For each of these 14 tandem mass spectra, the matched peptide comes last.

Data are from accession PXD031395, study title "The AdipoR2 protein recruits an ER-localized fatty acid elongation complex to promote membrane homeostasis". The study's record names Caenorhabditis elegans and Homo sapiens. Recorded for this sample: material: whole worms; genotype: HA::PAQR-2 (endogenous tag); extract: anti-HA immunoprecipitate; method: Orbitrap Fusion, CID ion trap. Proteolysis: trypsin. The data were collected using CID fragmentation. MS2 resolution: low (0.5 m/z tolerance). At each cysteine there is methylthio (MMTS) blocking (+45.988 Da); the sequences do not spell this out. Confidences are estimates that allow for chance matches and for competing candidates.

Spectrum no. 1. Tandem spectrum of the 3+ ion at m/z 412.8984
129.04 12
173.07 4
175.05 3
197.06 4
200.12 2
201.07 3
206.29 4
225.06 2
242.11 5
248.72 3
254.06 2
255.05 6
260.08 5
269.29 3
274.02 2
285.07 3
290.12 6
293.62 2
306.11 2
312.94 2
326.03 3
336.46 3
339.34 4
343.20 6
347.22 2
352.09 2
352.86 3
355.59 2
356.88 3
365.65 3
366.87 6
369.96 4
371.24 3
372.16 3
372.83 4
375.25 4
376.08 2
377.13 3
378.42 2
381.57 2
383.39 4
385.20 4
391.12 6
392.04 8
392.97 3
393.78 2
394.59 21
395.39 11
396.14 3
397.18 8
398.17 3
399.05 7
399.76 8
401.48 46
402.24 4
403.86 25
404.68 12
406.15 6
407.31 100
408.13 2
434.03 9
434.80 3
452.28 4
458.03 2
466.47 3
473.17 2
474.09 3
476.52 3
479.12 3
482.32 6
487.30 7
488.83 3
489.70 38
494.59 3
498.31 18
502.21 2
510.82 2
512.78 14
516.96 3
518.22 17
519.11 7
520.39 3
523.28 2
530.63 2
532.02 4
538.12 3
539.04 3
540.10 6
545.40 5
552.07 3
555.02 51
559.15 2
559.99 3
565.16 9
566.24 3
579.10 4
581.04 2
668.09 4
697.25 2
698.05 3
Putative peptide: KLQAQQEHVR [99%]
Mods: none; Molecular formula: C52H89N19O16; Bond coverage: 4 of 9; Precursor neutral mass: 1235.673 Da
Annotated peaks: 175.05 = y1 | 434.03 = y7^2 | 498.31 = y8^2 | 555.02 = y9^2 | 242.11 = b2 | 407.31 = prec-18^3

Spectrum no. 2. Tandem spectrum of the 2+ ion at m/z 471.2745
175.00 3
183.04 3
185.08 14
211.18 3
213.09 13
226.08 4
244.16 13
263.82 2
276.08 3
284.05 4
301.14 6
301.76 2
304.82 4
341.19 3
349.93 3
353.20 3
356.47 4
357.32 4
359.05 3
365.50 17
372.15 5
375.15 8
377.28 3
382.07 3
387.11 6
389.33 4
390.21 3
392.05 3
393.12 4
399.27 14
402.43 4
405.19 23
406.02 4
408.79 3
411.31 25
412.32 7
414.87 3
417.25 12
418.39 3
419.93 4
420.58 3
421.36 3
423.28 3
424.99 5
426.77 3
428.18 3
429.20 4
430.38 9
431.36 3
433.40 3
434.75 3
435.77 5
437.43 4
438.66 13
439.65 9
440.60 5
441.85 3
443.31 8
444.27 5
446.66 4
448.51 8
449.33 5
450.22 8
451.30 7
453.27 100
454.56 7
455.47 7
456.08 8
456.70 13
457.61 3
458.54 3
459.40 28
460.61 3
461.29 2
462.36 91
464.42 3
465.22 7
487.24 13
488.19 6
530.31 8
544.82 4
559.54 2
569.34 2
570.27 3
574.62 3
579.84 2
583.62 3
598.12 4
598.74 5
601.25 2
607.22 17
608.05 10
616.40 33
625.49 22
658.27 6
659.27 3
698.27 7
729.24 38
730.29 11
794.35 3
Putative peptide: LVAQSAQPK [99%]
Mods: none; Molecular formula: C41H72N12O13; Bond coverage: 5 of 8; Precursor neutral mass: 940.534 Da
Annotated peaks: 244.16 = y2 | 372.15 = y3 | 443.31 = y4 | 530.31 = y5 | 729.24 = y7 | 365.50 = y7^2 | 213.09 = b2 | 570.27 = b6 | 185.08 = a2 | 462.36 = prec-18^2 | 730.29 = y7+i

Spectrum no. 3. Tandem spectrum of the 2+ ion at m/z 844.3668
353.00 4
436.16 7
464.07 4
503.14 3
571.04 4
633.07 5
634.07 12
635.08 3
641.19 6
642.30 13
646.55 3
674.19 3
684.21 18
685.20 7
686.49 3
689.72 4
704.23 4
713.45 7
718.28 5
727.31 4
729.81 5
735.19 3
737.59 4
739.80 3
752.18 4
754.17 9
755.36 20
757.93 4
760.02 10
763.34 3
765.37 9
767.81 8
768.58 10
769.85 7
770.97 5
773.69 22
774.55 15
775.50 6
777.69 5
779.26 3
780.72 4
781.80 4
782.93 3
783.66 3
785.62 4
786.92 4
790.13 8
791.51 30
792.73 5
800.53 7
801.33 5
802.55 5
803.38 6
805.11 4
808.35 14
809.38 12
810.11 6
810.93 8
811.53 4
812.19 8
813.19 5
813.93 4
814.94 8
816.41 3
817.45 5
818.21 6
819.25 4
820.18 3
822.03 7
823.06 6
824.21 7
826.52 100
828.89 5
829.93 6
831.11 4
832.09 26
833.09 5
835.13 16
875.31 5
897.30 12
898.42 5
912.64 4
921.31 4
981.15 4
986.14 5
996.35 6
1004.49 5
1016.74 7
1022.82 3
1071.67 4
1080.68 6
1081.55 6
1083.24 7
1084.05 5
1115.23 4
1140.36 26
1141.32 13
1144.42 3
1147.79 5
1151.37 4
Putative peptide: LCEGVGSVNVCVSSSR [99%]
Mods: only the fixed ones; Molecular formula: C65H114N20O24S4; Bond coverage: 5 of 15; Precursor neutral mass: 1686.719 Da
Annotated peaks: 436.16 = y4 | 684.21 = y6 | 897.30 = y8 | 996.35 = y9 | 1140.36 = y11 | 791.51 = b8 | 1004.49 = b10 | 765.37 = y7-18 | 674.19 = b7-18 | 835.13 = prec-18^2 | 685.20 = y6+i | 898.42 = y8+i | 1141.32 = y11+i

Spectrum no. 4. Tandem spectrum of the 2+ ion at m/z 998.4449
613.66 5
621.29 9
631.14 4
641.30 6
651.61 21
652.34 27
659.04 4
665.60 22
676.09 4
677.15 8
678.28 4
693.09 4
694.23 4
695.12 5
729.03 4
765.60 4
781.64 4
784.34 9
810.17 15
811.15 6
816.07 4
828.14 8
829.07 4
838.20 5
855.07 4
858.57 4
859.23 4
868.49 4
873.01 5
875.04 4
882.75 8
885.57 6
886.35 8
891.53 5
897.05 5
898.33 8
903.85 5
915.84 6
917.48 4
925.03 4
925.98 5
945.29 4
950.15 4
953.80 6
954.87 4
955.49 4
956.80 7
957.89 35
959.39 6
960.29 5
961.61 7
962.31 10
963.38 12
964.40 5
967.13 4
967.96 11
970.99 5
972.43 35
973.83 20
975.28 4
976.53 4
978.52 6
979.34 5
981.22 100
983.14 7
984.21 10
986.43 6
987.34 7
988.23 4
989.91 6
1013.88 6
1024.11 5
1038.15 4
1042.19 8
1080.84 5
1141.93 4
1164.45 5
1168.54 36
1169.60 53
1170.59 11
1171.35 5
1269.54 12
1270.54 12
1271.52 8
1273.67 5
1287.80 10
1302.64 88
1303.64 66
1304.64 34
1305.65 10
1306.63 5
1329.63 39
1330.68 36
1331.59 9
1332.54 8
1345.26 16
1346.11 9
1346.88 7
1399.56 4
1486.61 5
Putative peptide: VDCFSETPVSTYGEFLR [90%]
Mods: only the fixed ones; Molecular formula: C88H130N20O29S2; Bond coverage: 5 of 16; Precursor neutral mass: 1994.875 Da
Annotated peaks: 621.29 = y5 | 784.34 = y6 | 972.43 = y8 | 1168.54 = y10 | 1269.54 = y11 | 828.14 = b7 | 810.17 = b7-18 | 811.15 = b7-18+i | 829.07 = b7+i | 1270.54 = y11+i

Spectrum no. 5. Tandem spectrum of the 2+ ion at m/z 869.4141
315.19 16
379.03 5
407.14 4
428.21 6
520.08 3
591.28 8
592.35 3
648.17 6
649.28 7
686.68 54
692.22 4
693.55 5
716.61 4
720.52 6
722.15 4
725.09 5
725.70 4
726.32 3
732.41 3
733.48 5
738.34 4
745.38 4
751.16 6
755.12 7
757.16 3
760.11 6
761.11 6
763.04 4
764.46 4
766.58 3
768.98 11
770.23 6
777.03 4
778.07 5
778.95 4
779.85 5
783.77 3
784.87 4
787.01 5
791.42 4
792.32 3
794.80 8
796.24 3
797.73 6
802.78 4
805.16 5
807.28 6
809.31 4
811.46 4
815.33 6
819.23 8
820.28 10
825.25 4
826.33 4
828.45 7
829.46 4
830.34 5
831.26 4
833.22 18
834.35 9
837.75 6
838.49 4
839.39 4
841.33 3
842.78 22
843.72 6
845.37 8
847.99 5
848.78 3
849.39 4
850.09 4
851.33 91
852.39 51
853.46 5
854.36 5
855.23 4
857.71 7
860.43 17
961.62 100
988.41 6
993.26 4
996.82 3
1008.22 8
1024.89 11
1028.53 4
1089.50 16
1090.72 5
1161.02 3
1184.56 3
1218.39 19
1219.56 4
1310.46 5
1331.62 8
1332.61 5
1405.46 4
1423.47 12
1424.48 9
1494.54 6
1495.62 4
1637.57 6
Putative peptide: CSGILETNEM(+15.99)AVIAPK [90%]
Mods: oxidation on M10; Molecular formula: C72H124N18O25S3; Bond coverage: 9 of 15; Precursor neutral mass: 1736.814 Da
Annotated peaks: 315.19 = y3 | 428.21 = y4 | 745.38 = y7 | 988.41 = y9 | 1089.50 = y10 | 1218.39 = y11 | 1331.62 = y12 | 794.80 = y15^2 | 407.14 = b4 | 520.08 = b5 | 649.28 = b6 | 993.26 = b9 | 1310.46 = b12 | 1423.47 = b13 | 1494.54 = b14 | 1405.46 = b13-18 | 379.03 = a4 | 860.43 = prec-18^2 | 1219.56 = y11+i | 1332.61 = y12+i | 1424.48 = b13+i | 1495.62 = b14+i

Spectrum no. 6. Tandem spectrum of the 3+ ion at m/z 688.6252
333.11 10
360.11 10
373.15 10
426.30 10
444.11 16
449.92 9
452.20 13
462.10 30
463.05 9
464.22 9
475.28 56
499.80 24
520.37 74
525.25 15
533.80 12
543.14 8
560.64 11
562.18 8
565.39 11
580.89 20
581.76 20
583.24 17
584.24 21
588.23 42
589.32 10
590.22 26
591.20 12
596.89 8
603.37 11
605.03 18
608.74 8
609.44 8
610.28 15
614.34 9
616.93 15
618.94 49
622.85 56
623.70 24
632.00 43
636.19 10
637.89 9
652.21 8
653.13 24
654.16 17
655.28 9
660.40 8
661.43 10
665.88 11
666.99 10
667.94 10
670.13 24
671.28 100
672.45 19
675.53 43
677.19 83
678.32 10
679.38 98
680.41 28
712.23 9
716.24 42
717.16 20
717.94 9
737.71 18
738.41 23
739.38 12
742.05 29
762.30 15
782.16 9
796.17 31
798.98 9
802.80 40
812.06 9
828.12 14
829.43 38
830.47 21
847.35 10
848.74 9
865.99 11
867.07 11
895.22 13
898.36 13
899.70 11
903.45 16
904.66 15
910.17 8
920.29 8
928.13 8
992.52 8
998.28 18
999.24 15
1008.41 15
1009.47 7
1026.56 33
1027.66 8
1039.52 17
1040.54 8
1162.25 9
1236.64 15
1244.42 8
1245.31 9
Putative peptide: TM(+15.99)EGDCEVAYTIVQEGEK [90%]
Mods: oxidation on M2; Molecular formula: C84H134N20O34S3; Bond coverage: 7 of 17; Precursor neutral mass: 2062.854 Da
Annotated peaks: 333.11 = y3 | 462.10 = y4 | 590.22 = y5 | 903.45 = y8 | 533.80 = y9^2 | 1236.64 = y11 | 618.94 = y11^2 | 828.12 = b7 | 998.28 = b9 | 499.80 = b9^2 | 632.00 = b11^2 | 737.71 = b13^2 | 360.11 = b3-18 | 1244.42 = b11-18 | 622.85 = b11-18^2 | 679.38 = b12-18^2 | 463.05 = y4+i | 591.20 = y5+i

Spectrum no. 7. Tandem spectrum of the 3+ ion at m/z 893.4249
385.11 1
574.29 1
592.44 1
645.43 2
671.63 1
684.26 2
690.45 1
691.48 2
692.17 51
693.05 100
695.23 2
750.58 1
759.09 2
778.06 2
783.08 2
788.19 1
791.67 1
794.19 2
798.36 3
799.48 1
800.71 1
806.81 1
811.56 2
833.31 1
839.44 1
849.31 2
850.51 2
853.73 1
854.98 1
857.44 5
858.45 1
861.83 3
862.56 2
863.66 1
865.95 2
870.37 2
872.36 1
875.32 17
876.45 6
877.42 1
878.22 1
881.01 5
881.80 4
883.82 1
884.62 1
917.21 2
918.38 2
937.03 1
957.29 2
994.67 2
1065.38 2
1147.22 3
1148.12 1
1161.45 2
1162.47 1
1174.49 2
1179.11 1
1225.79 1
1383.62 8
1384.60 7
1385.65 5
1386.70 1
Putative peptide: IGNNDIGHNLLQVEGM(+15.99)SDNGYVFR [90%]
Mods: oxidation on M16; Molecular formula: C114H176N34O39S; Bond coverage: 1 of 23; Precursor neutral mass: 2677.253 Da
Annotated peaks: 861.83 = b16^2

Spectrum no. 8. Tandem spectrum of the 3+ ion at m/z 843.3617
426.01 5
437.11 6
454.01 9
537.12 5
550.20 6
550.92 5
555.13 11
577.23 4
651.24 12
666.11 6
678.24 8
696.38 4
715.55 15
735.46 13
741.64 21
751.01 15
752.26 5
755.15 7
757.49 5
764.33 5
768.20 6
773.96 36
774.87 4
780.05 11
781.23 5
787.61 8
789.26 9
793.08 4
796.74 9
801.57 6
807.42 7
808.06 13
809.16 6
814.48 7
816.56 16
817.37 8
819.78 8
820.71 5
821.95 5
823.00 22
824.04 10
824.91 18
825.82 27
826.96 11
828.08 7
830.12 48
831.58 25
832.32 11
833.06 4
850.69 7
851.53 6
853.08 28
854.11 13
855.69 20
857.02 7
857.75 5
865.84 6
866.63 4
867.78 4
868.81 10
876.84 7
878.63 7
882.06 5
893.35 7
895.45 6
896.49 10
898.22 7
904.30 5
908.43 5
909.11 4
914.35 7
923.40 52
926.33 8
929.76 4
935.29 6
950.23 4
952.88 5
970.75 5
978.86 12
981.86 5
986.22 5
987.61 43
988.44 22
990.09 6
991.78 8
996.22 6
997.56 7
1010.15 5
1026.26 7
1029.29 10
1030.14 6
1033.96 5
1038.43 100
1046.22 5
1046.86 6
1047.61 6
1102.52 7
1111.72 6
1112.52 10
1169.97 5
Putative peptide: (+42.01)-CDFTEDQTAEFKEAFQLFDR [99%]
Mods: acetylation on the N-terminus; Molecular formula: C111H158N26O38S2; Bond coverage: 8 of 19; Precursor neutral mass: 2527.063 Da
Annotated peaks: 678.24 = y5 | 896.49 = y7 | 651.24 = y10^2 | 715.55 = y11^2 | 751.01 = y12^2 | 923.40 = y15^2 | 987.61 = y16^2 | 1038.43 = y17^2 | 454.01 = b3 | 555.13 = b4 | 926.33 = b15^2 | 773.96 = y19-18^3 | 808.06 = b13-18^2

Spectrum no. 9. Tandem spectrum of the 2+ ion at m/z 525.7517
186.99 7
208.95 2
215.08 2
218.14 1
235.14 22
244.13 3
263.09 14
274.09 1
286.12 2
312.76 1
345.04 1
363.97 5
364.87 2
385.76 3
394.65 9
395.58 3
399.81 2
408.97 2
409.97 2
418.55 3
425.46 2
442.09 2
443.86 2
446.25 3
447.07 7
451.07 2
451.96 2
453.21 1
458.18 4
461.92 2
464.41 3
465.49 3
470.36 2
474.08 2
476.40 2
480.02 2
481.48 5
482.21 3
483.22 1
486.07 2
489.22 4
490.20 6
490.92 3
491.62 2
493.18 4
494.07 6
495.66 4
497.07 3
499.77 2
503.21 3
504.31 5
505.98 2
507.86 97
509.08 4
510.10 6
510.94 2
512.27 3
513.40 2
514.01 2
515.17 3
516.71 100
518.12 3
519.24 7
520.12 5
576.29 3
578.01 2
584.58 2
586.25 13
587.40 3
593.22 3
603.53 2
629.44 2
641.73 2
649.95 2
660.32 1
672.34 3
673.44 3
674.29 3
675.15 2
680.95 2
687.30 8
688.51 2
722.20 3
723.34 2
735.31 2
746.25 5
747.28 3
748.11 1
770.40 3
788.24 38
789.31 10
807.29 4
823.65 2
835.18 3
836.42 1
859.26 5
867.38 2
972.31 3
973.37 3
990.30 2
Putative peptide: CITTGSPTPK [99%]
Mods: only the fixed ones; Molecular formula: C43H75N11O15S2; Bond coverage: 4 of 9; Precursor neutral mass: 1049.489 Da
Annotated peaks: 244.13 = y2 | 586.25 = y6 | 687.30 = y7 | 788.24 = y8 | 394.65 = y8^2 | 263.09 = b2 | 363.97 = b3 | 807.29 = b8 | 512.27 = y5-17 | 770.40 = y8-18 | 447.07 = b4-18 | 235.14 = a2 | 516.71 = prec-18^2 | 364.87 = b3+i | 587.40 = y6+i

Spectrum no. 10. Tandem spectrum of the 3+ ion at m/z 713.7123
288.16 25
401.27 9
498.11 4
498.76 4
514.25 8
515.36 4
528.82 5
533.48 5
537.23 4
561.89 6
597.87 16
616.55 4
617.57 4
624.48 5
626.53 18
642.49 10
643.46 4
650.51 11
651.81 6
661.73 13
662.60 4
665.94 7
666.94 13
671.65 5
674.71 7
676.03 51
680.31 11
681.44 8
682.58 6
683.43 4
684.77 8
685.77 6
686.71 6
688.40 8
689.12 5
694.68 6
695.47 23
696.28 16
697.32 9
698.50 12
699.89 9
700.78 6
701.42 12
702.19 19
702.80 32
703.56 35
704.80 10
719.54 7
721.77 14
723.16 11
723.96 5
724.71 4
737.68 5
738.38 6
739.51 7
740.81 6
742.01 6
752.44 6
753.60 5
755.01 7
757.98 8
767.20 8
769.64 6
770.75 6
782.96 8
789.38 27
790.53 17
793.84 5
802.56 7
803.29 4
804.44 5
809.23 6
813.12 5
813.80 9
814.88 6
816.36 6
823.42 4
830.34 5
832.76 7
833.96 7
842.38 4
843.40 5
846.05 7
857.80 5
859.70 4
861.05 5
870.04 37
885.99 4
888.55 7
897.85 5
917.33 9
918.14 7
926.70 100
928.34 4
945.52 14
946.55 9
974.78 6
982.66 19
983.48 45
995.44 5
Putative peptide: CPLHAAVAADAQGVFQILIR [99%]
Mods: only the fixed ones; Molecular formula: C95H155N27O25S2; Bond coverage: 10 of 19; Precursor neutral mass: 2138.115 Da
Annotated peaks: 288.16 = y2 | 401.27 = y3 | 514.25 = y4 | 642.49 = y5 | 789.38 = y6 | 888.55 = y7 | 945.52 = y8 | 701.42 = y13^2 | 738.38 = b7 | 809.23 = b8 | 597.87 = b12^2 | 626.53 = b13^2 | 676.03 = b14^2 | 870.04 = b17^2 | 926.70 = b18^2 | 983.48 = b19^2 | 666.94 = b14-18^2 | 643.46 = y5+i | 790.53 = y6+i | 946.55 = y8+i

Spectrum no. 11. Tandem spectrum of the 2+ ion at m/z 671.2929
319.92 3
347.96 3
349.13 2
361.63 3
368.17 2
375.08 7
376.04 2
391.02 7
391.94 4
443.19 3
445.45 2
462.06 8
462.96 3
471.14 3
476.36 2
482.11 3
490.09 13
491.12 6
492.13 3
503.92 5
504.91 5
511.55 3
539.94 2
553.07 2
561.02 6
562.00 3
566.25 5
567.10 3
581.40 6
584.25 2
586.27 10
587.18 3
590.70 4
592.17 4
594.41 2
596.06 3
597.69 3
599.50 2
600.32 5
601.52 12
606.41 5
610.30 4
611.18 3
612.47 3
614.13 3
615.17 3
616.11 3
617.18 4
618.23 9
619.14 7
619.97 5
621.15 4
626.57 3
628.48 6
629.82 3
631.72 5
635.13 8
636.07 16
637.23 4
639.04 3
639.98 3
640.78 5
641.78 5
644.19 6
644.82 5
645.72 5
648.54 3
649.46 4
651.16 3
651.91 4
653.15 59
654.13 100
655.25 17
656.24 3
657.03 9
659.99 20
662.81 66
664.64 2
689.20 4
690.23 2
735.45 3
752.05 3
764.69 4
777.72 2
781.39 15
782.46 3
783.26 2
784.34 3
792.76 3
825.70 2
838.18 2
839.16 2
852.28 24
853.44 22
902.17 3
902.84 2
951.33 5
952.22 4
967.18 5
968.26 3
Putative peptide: GLCAVAQCESLR [99%]
Mods: only the fixed ones; Molecular formula: C52H92N16O17S4; Bond coverage: 8 of 11; Precursor neutral mass: 1340.571 Da
Annotated peaks: 375.08 = y3 | 653.15 = y5 | 781.39 = y6 | 852.28 = y7 | 951.33 = y8 | 586.27 = y10^2 | 319.92 = b3 | 490.09 = b5 | 689.20 = b7 | 838.18 = b8 | 967.18 = b9 | 635.13 = y5-18 | 636.07 = y5-17 | 462.06 = a5 | 491.12 = b5+i | 637.23 = y5-17+i | 782.46 = y6+i | 952.22 = y8+i | 968.26 = b9+i

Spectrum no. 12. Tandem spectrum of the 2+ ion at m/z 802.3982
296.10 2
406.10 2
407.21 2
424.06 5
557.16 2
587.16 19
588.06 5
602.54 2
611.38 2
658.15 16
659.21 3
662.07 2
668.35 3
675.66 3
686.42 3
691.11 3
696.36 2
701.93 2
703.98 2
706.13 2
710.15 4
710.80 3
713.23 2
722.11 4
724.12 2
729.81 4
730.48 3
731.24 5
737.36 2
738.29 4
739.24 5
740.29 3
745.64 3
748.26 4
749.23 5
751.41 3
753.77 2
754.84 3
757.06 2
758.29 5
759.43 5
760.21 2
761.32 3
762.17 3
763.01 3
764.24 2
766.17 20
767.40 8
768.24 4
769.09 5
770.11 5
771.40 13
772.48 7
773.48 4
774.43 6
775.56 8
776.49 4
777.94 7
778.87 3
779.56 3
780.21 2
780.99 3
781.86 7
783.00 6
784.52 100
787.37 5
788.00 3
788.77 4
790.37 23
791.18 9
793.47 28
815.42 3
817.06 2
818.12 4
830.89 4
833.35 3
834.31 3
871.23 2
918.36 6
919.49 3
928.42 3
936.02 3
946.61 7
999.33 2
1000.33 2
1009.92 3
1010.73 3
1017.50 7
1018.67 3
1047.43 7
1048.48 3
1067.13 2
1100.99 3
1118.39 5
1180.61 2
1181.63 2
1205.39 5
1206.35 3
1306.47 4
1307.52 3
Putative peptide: IALTSAEFLAYQCK [99%]
Mods: only the fixed ones; Molecular formula: C72H114N16O21S2; Bond coverage: 10 of 13; Precursor neutral mass: 1602.782 Da
Annotated peaks: 296.10 = y2 | 424.06 = y3 | 587.16 = y4 | 658.15 = y5 | 771.40 = y6 | 918.36 = y7 | 1047.43 = y8 | 1118.39 = y9 | 1205.39 = y10 | 1306.47 = y11 | 833.35 = b8 | 1017.50 = b10 | 1180.61 = b11 | 406.10 = y3-18 | 668.35 = b7-18 | 815.42 = b8-18 | 928.42 = b9-18 | 793.47 = prec-18^2 | 588.06 = y4+i | 659.21 = y5+i | 772.48 = y6+i | 919.49 = y7+i | 1018.67 = b10+i | 1048.48 = y8+i | 1206.35 = y10+i | 1307.52 = y11+i

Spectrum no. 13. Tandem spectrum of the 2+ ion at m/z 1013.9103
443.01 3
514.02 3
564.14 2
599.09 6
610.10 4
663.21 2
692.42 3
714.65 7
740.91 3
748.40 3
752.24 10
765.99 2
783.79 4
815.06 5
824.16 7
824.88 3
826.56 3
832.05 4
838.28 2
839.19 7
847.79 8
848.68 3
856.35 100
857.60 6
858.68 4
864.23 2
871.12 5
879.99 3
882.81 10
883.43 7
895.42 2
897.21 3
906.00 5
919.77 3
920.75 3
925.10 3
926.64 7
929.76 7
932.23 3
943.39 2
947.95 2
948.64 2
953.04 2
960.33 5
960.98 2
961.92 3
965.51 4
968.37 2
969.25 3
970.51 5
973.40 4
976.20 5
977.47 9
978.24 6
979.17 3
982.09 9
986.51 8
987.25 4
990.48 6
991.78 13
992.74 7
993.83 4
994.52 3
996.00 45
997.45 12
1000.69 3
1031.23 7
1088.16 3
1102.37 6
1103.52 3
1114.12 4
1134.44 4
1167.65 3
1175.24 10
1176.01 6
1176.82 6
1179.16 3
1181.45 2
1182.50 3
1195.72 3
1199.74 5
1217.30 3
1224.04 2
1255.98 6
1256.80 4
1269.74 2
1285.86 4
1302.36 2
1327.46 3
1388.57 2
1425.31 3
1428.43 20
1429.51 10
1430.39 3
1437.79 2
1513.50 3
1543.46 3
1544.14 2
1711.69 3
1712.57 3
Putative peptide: WEPADPNDAANNFAACM(+15.99)K [99%]
Mods: oxidation on M17; Molecular formula: C85H123N23O29S3; Bond coverage: 10 of 17; Precursor neutral mass: 2025.806 Da
Annotated peaks: 443.01 = y3 | 514.02 = y4 | 960.33 = y8 | 1031.23 = y9 | 1102.37 = y10 | 1217.30 = y11 | 1428.43 = y13 | 1543.46 = y14 | 1711.69 = y16 | 856.35 = y16^2 | 599.09 = b5 | 925.10 = b8 | 996.00 = b9 | 1181.45 = b11 | 1513.50 = b14 | 897.21 = a8 | 1103.52 = y10+i | 1429.51 = y13+i | 1712.57 = y16+i

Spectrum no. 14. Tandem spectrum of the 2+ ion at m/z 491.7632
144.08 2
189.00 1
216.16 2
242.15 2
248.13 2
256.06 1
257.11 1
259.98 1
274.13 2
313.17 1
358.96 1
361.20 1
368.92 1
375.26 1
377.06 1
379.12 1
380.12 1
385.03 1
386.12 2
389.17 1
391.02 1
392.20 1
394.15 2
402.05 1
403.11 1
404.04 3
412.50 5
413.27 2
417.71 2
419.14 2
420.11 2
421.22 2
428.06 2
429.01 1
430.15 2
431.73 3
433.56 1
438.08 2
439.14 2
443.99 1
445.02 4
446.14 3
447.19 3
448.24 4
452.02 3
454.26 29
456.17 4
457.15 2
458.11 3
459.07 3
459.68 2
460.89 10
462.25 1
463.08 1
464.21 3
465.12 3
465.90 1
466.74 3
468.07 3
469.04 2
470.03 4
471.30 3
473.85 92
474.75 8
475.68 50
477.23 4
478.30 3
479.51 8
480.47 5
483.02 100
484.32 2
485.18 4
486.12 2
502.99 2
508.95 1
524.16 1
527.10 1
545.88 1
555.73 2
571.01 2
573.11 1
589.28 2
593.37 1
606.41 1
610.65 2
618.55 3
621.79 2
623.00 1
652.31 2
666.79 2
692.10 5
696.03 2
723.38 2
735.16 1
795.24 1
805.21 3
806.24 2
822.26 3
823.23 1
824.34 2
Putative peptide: GTTAQYITK [98%]
Mods: none; Molecular formula: C43H71N11O15; Bond coverage: 2 of 8; Precursor neutral mass: 981.512 Da
Annotated peaks: 723.38 = y6 | 824.34 = y7 | 454.26 = y8-18^2 | 483.02 = prec-18^2